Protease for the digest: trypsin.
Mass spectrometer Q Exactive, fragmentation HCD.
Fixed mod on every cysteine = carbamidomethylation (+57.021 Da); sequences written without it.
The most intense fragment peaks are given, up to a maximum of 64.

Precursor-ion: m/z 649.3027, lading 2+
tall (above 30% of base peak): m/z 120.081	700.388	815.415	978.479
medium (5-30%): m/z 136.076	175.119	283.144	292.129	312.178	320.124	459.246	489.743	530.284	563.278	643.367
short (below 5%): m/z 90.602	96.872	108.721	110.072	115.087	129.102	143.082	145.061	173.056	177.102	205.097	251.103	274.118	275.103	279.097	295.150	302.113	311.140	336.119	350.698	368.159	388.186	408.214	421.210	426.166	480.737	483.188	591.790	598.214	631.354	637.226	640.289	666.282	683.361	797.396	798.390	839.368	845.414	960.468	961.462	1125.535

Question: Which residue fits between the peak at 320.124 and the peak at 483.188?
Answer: The separation is 163.064, consistent with tyrosine (Y) at residue mass 163.063.

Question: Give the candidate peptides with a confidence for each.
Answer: DGFYDGLAFHR
ID confidence: very strong

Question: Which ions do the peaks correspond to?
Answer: 110.072 (imm H), 120.081 (imm F), 136.076 (imm Y), 145.061 (a2), 173.056 (b2), 175.119 (y1), 177.102 (GF-CO internal), 205.097 (GF internal), 251.103 (YD-CO internal), 279.097 (YD internal), 283.144 (FY-CO internal), 292.129 (a3), 295.150 (y2-NH3), 302.113 (b3-H2O), 311.140 (FY internal), 312.178 (y2), 320.124 (b3), 336.119 (YDG internal), 350.698 (y6++), 368.159 (GFY internal), 408.214 (y7++), 426.166 (FYD internal), 459.246 (y3), 480.737 (y8-H2O++), 483.188 (b4), 489.743 (y8++), 530.284 (y4), 563.278 (y9++), 591.790 (y10++), 598.214 (b5), 637.226 (b6-H2O), 643.367 (y5), 683.361 (y6-NH3), 700.388 (y6), 798.390 (y7-NH3), 815.415 (y7), 960.468 (y8-H2O), 978.479 (y8)